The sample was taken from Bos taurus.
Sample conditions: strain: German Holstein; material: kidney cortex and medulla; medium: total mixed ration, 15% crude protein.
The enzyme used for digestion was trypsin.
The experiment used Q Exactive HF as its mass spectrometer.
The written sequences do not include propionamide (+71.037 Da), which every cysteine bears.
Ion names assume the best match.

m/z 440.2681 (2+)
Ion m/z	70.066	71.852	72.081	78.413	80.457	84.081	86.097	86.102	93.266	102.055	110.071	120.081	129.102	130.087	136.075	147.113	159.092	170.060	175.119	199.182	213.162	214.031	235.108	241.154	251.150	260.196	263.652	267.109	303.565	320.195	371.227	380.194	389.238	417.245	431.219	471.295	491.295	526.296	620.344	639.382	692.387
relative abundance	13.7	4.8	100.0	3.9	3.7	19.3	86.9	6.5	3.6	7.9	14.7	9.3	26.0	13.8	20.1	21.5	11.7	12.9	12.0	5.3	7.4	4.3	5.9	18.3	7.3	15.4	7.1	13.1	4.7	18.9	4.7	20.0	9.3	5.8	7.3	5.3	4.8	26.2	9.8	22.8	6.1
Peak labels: 147.113 y1 +K | 260.196 y2 +L | 389.238 y3 +E | 526.296 y4 +H | 263.652 y4²⁺ | 639.382 y5 +L | 320.195 y5²⁺ | 241.154 b2 +[Formyl]-LV | 491.295 b4 +LH | 620.344 b5 +E | 129.102 y1-H2O | 130.087 y1-NH3 | 371.227 y3-H2O | 213.162 a2 | 251.150 int LH | 267.109 int HE | 380.194 int LHE | 72.081 imm(V) | 84.081 imm(K-NH3) | 86.097 imm(L/I) | 102.055 imm(E) | 110.071 imm(H)
Best hit: [Formyl]-LVLHELK - fairly confident
Chemical formula: C41H70N10O11 | Theoretical neutral mass: 878.5226 Da | Mass error: -1.0 ppm | Source protein: GTP:AMP phosphotransferase AK3, mitochondrial (AK3, P08760) | Location: 74-80 | Species: Bos taurus | Observed mass: 878.522 Da | Residues whose order the peaks leave open: L1-V2